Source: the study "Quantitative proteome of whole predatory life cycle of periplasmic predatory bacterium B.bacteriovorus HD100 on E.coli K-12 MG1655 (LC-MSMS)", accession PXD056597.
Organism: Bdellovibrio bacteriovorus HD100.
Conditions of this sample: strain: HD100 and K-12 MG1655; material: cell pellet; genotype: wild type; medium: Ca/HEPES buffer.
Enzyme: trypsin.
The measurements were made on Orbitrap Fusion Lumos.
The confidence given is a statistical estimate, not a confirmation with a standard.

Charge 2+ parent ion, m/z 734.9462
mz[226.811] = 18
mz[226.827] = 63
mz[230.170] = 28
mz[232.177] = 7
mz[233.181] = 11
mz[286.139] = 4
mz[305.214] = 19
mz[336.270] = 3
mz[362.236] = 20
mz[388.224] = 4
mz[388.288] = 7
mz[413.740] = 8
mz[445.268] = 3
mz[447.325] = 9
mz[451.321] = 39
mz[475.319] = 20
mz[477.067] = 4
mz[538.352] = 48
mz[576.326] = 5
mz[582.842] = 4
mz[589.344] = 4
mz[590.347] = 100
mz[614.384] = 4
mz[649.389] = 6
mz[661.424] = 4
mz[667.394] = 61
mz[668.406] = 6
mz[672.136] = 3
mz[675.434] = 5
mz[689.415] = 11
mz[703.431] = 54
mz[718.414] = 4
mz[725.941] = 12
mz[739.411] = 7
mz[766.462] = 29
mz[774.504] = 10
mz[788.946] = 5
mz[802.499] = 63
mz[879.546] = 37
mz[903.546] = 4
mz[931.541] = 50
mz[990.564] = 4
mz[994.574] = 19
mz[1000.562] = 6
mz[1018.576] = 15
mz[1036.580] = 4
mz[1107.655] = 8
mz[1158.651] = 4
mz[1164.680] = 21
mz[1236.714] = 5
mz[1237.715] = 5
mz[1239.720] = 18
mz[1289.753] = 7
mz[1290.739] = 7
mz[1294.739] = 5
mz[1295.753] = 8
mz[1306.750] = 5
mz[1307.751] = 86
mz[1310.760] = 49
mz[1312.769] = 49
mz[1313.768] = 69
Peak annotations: 451.321 is y1 +K(+304.21); 538.352 is y2 +S; 667.394 is y3 +E; 766.462 is y4 +V; 879.546 is y5 +L; 994.574 is y6 +D; 1107.655 is y7 +L; 362.236 is b1 +(+304.21)-G; 475.319 is b2 +L; 590.347 is b3 +D; 703.431 is b4 +L; 802.499 is b5 +V; 931.541 is b6 +E; 1018.576 is b7 +S; 649.389 is y3-H2O; 1000.562 is b7-H2O; 447.325 is a2; 675.434 is a4; 774.504 is a5; 903.546 is a6; 725.941 is precursor-H2O^2+; 305.214 is whole tag
First choice: (+304.21)-GLDLVESK(+304.21) (0.99)
PTMs: a TMTpro tag on the N-terminus and a TMTpro tag on K8 | Formula: C53[13C]14H115N11[15N]4O20 | Calculated mass: 1467.8794 Da | Error: -1.0 ppm | Share of listed intensity explained: 53% | From protein: Putative transcriptional regulator (Bd1722, Q6MMB4) | Protein positions: 268-275 | Precursor neutral mass: 1467.878 Da